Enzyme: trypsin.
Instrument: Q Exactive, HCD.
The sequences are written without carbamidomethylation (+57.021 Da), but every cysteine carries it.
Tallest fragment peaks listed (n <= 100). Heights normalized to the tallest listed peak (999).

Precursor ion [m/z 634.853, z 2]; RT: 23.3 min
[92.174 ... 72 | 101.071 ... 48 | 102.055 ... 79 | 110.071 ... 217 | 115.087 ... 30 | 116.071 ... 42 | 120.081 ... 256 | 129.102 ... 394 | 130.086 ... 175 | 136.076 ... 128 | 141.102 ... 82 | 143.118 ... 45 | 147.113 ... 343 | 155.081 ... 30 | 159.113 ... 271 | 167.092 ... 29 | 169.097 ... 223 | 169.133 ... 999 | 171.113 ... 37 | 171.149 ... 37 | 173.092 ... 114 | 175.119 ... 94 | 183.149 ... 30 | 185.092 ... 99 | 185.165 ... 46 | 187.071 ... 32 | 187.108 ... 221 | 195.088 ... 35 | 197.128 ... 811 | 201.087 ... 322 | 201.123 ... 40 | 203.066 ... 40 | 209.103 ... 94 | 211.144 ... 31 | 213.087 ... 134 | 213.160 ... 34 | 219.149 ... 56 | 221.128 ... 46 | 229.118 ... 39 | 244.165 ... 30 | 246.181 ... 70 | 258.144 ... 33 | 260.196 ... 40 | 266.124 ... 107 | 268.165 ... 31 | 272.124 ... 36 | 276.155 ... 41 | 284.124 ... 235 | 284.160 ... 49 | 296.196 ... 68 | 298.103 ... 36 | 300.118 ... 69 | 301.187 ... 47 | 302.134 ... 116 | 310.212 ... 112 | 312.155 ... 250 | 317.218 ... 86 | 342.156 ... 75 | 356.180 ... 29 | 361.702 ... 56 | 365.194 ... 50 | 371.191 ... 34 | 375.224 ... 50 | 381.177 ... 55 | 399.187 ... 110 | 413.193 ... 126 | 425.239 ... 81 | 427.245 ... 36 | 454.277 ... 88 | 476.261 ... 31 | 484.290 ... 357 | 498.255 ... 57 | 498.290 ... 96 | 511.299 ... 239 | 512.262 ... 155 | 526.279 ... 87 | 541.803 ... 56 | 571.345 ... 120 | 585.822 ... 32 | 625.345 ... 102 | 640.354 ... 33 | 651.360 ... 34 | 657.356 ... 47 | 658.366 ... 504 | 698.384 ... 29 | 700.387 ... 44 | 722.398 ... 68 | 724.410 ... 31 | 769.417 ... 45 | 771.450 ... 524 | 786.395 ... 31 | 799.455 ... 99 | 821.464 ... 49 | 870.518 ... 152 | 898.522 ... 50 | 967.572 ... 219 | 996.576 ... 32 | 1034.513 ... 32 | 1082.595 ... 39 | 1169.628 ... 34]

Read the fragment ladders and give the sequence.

The precursor has m/z 634.853 and charge 2+, which gives a neutral mass of 1267.691 Da.

Take water plus a proton (19.018) as the start and read the y series from the C-terminus:
y1 147.113: +128.095 = K
y2 246.181: +99.068 = V
y3 317.218: +71.037 = A
y4 454.277: +137.059 = H
y5 511.299: +57.022 = G
y6 658.366: +147.067 = F
y7 771.450: +113.084 = L/I
y8 870.518: +99.068 = V
y9 967.572: +97.054 = P
y10 1082.595: +115.023 = D
y11 1169.628: +87.033 = S
Mass difference, last y ion to MH+: 99.07 = V

For the b series, read from the N-terminus and start from a proton (1.007):
b2 187.108: +186.101 = possibly S + V (order not shown)
b3 302.134: +115.026 = D
b4 399.187: +97.053 = P
b5 498.255: +99.068 = V

We match the spectrum to VSDPVIFGHAVK, calculated mass 1267.692 Da. The ladders do not distinguish L from I.

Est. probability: 99%
Interpreted peaks: PV-CO internal = 169.13, PV internal = 197.13, y7+ = 771.45, y6+ = 658.37, y1-H2O+ = 129.10, y9++ = 484.29, y1+ = 147.11, a2+ = 159.11, Imm-F = 120.08, DPV internal = 312.16, y5+ = 511.30, b3-H2O+ = 284.12, b2-H2O+ = 169.10, b2+ = 187.11, y9+ = 967.57, Imm-H = 110.07, y1-NH3+ = 130.09, b10++ = 512.26, y8+ = 870.52, DP internal = 213.09, FGHA internal = 413.19, b3+ = 302.13, PVI internal = 310.21, b4+ = 399.19, GHA internal = 266.12, DP-CO internal = 185.09, HA internal = 209.10, y4+ = 454.28, y3+ = 317.22, DPVI internal = 425.24, FGH internal = 342.16, y2+ = 246.18, SDP internal = 300.12, b5+ = 498.26, y10++ = 541.80, b4-H2O+ = 381.18, GHAV internal = 365.19, VI-CO internal = 185.17, AV-CO internal = 143.12, SD internal = 203.07, y10+ = 1082.60, AV internal = 171.11, y8-NH3++ = 427.25, GH internal = 195.09, VI internal = 213.16, a4+ = 371.19, y11+ = 1169.63, PVIFGH internal = 651.36, GH-CO internal = 167.09
Probable second peptide in the scan: AEAPVVEPVVEK, 2+, precursor 633.85. Ions: b2+ = 201.09, b3+ = 272.12, y2+ = 276.16, y3+ = 375.22, y5+ = 571.35, y6+ = 700.39, y7+ = 799.46, y8+ = 898.52